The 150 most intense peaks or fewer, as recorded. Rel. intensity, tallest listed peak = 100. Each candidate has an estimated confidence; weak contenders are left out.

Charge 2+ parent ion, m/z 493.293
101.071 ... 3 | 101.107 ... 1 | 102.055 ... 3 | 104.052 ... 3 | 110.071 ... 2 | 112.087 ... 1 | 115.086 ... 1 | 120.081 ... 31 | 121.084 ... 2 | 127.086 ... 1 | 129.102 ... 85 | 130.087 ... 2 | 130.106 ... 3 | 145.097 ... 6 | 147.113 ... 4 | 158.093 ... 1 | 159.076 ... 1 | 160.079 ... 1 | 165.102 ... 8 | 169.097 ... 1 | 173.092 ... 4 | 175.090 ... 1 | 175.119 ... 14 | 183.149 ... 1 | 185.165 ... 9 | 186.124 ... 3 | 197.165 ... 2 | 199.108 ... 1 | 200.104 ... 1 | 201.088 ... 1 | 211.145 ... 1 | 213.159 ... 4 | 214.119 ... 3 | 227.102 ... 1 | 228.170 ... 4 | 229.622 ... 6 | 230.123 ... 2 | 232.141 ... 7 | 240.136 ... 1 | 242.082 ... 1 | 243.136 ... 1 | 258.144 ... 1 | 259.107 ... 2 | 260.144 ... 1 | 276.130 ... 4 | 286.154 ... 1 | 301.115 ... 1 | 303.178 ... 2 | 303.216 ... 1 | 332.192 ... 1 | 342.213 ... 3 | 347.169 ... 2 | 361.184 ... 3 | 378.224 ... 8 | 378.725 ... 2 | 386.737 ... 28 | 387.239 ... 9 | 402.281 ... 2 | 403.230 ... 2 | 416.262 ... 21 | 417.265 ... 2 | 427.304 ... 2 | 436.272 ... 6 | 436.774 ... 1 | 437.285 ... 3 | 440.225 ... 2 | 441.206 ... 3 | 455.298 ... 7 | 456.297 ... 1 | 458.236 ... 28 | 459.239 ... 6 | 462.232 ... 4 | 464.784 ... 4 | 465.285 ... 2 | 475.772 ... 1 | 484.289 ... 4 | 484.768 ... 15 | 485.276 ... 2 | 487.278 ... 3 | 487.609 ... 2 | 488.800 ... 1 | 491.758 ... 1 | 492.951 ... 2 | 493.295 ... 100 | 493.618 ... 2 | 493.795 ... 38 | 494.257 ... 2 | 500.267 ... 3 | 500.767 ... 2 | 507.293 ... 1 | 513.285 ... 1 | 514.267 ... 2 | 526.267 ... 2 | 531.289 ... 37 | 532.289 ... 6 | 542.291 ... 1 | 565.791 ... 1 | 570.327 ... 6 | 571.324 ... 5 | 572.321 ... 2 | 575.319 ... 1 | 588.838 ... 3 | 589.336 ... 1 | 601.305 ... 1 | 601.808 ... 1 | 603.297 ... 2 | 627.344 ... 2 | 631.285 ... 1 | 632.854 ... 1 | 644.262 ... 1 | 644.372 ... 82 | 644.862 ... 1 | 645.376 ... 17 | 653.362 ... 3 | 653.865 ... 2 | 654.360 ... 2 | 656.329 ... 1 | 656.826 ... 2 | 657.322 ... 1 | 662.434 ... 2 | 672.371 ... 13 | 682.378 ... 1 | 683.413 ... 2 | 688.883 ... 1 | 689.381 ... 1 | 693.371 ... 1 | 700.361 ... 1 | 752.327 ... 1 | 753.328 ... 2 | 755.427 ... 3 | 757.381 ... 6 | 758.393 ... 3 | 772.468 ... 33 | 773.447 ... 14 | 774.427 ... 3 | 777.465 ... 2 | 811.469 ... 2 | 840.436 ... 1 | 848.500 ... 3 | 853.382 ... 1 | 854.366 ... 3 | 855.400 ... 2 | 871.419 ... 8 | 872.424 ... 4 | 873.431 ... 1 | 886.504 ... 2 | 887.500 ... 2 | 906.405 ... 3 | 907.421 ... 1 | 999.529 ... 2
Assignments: 175.119 [y1] | 303.178 [y2] | 416.262 [y3] | 531.289 [y4] | 644.372 [y5] | 772.468 [y6] | 386.737 [y6++] | 436.272 [y7++] | 464.784 [y8++] | 214.119 [b3] | 342.213 [b4] | 455.298 [b5] | 570.327 [b6] | 683.413 [b7] | 811.469 [b8] | 158.093 [y1-NH3] | 286.154 [y2-NH3] | 514.267 [y4-NH3] | 627.344 [y5-NH3] | 378.224 [y6-NH3++] | 437.285 [b5-H2O] | 186.124 [a3] | 427.304 [a5] | 484.289 [precursor-H2O++] | 493.295 [precursor++] | 228.170 [internal VK] | 101.071 [imm. Q] | 101.107 [imm. K] | 112.087 [imm. R-NH3] | 378.725 [y6-NH3++ isotope] | 387.239 [y6++ isotope] | 417.265 [y3 isotope] | 436.774 [y7++ isotope] | 456.297 [b5 isotope] | 465.285 [y8++ isotope] | 493.795 [precursor++ isotope] | 532.289 [y4 isotope] | 645.376 [y5 isotope]
Proposed sequence: GGVKLDLQR, probability 99%
Mods: none
Theoretical neutral mass: 984.5716 Da
Protein: HNH Cas9-type domain-containing protein (Amuc_2010, B2UP49)
Further peaks fit a co-eluting peptide: FQAMKNGEIPEGR, 3+, precursor 492.91. Ions: 232.141 [y2] | 347.169 [b3] | 361.184 [y3] | 458.236 [y4] | 571.324 [y5] | 700.361 [y6] | 757.381 [y7] | 999.529 [y9]

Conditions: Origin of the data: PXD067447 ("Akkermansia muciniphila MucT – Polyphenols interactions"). Sample species: Akkermansia muciniphila ATCC BAA-835. Cleavage enzyme: trypsin. Which instrument and fragmentation? Orbitrap Exploris 480 and HCD.